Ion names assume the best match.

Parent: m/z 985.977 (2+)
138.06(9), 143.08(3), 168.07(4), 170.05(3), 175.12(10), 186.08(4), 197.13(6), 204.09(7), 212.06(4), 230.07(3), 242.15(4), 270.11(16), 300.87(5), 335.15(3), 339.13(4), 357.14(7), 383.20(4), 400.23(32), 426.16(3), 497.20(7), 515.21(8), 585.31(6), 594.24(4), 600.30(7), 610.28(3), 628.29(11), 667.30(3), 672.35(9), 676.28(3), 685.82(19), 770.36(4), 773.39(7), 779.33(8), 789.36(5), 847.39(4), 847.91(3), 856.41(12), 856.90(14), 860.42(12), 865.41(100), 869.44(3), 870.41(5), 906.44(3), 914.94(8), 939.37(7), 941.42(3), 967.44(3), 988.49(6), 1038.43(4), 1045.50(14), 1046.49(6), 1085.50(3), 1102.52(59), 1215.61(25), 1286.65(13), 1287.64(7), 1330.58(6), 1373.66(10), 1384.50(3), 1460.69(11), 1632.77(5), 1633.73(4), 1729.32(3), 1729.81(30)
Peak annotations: 865.41 -> y(18)++, 1102.52 -> y(11), 400.23 -> y(3), 1729.81 -> y(18), 1215.61 -> y(12), 270.11 -> internal-PGN[+0.9840], 1045.50 -> y(10), 856.90 -> y(18)-NH3++, 1286.65 -> y(13), 860.42 -> y(8), 856.41 -> y(18)-H2O++, 175.12 -> y(1), 672.35 -> y(6), 515.21 -> internal-PGN[+0.9840]SSA, 914.94 -> y(19)++, 773.39 -> y(7), 357.14 -> internal-PGN[+0.9840]S, 585.31 -> y(5), 197.13 -> internal-VP, 988.49 -> y(9), 1632.77 -> y(17), 242.15 -> b(3), 383.20 -> y(3)-NH3, 143.08 -> b(2), 1085.50 -> y(11)-NH3, 869.44 -> b(10), 667.30 -> b(8)-H2O
Ranking: {"AAVPGN[+0.9840]SSALGGQSTSGQPQR": "very high, 98%"}
Mods: deamidation on N6 | Elemental formula: C79H131N27O32 | Calculated mass: 1969.9453 Da | Matched intensity: 68% | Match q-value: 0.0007 | From protein: Metalloendopeptidase (Bmp1, A0A9J7J9B6) | Species: Cricetulus griseus | Order taken from the database: G5-S8, G17-Q18, P19-Q20

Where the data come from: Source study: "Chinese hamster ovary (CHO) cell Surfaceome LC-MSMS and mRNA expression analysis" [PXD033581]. Derived from Cricetulus griseus. Sample details: strain: CHO cells; material: cells; extract: cell surface capture N-glycopeptides (biotin hydrazide, streptavidin, PNGaseF release). Enzyme: trypsin. The instrument in this experiment was Q Exactive HF-X.